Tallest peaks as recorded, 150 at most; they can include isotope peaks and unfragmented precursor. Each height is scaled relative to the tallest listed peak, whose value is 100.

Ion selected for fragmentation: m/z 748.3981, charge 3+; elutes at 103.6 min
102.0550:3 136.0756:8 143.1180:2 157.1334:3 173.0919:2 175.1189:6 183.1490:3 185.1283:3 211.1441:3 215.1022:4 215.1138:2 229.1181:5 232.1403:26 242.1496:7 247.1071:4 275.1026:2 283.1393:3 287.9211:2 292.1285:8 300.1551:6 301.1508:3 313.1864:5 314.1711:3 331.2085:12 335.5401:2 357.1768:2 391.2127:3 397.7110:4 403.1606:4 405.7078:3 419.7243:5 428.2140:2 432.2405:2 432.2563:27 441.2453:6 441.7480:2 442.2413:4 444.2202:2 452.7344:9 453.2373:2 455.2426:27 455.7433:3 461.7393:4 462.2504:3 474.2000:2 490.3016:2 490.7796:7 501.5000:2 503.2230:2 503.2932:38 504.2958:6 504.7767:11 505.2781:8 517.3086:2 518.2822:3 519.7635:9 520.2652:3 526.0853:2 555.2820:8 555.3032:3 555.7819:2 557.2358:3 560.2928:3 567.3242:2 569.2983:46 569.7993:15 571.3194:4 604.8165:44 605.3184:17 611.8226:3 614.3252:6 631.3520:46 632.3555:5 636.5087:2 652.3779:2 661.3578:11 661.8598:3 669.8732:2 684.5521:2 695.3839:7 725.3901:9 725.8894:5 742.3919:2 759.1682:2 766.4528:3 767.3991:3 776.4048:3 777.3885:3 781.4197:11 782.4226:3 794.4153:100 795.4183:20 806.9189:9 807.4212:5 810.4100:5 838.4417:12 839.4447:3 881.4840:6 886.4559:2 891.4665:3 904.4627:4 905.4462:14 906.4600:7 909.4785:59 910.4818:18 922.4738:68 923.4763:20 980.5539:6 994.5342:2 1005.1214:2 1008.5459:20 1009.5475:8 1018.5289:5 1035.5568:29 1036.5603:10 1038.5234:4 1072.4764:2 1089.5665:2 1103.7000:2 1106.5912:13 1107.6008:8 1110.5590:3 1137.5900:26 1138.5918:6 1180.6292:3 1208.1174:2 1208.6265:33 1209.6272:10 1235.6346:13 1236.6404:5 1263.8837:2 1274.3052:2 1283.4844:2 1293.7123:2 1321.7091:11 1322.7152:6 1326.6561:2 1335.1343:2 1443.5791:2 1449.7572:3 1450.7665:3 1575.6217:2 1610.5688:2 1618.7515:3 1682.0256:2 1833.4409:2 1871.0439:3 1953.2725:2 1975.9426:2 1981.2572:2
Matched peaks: y(1) +R 175.1189, y(2) +G 232.1403, y(3) +V 331.2085, y(4) +T 432.2563, y(5) +A 503.2932, y(6) +Q 631.3520, y(7) +Y 794.4153, y(7) 2+ 397.7110, y(8) +Q 922.4738, y(8) 2+ 461.7393, y(9) +L 1035.5568, y(9) 2+ 518.2822, y(10) +A 1106.5912, y(11) +E 1235.6346, b(2) +VD 215.1022, b(4) +AR 442.2413, b(6) +PL 652.3779, b(7) +E 781.4197, b(7) 2+ 391.2127, b(8) +G 838.4417, b(8) 2+ 419.7243, b(9) +A 909.4785, b(9) 2+ 455.2426, b(10) +V 1008.5459, b(10) 2+ 504.7767, b(11) +E 1137.5900, b(11) 2+ 569.2983, b(12) +A 1208.6265, b(12) 2+ 604.8165, b(13) +L 1321.7091, b(13) 2+ 661.3578, b(14) +Q 1449.7572, b(14) 2+ 725.3901, b(15) 2+ +Y 806.9189, y(2)-NH3 215.1138, y(6)-NH3 614.3252, y(7)-H2O 776.4048, y(7)-NH3 777.3885, y(8)-H2O 904.4627, y(8)-NH3 905.4462, y(8)-H2O 2+ 452.7344, y(9)-NH3 1018.5289, y(10)-NH3 1089.5665, b(9)-H2O 891.4665, b(11)-H2O 2+ 560.2928, a(9) 881.4840, a(10) 980.5539, a(12) 1180.6292, a(13) 1293.7123, precursor-H2O 3+ 742.3919, internal-AL-CO 157.1334, internal-AT 173.0919, internal-PL-CO 183.1490, internal-AL 185.1283, internal-PL 211.1441, internal-VE 229.1181, internal-LQ 242.1496, internal-QAT-H2O 283.1393, internal-QY 292.1285, internal-LEG 300.1551, internal-QAT 301.1508, internal-ALQ 313.1864, internal-EAL 314.1711, internal-EGAV 357.1768, immonium E 102.0550, immonium Y 136.0756, y(8)-H2O 2+ isotope 453.2373, b(9) 2+ isotope 455.7433, y(5) isotope 504.2958, b(10) 2+ isotope 505.2781, b(11) 2+ isotope 569.7993, b(12) 2+ isotope 605.3184, y(6) isotope 632.3555, b(13) 2+ isotope 661.8598, b(14) 2+ isotope 725.8894, b(7) isotope 782.4226, y(7) isotope 795.4183, b(15) 2+ isotope 807.4212, b(8) isotope 839.4447, b(9) isotope 910.4818, y(8) isotope 923.4763, b(10) isotope 1009.5475, y(9) isotope 1036.5603, y(10) isotope 1107.6008, b(11) isotope 1138.5918, b(12) isotope 1209.6272, y(11) isotope 1236.6404, b(13) isotope 1322.7152, b(14) isotope 1450.7665
Sequence: VDARPLEGAVEALQYQATVGR
Probability: 99%
Mods: none
Chemical formula: C97H159N29O32
Monoisotopic mass: 2242.1706 Da
Precursor mass error: +0.8 ppm
Share of listed intensity explained: 85%
Backbone bonds with an ion: 17 of 20
Source protein: Enoyl reductase (ER) domain-containing protein (CHLRE_11g476550v5, A8J6Y3)
Position in protein: 319-339
Protein's organism: Chlamydomonas reinhardtii
Stretches of unproven order: V1-D2, A3-R4, P5-L6

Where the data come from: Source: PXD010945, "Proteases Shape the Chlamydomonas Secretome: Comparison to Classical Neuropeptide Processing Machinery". The origin of the sample is Chlamydomonas reinhardtii. The sample: material: soluble secretome of mating gametes; extract: SDS-PAGE gel slice, tryptic digest. Proteins were cut into peptides with trypsin. The instrument used was Orbitrap Fusion.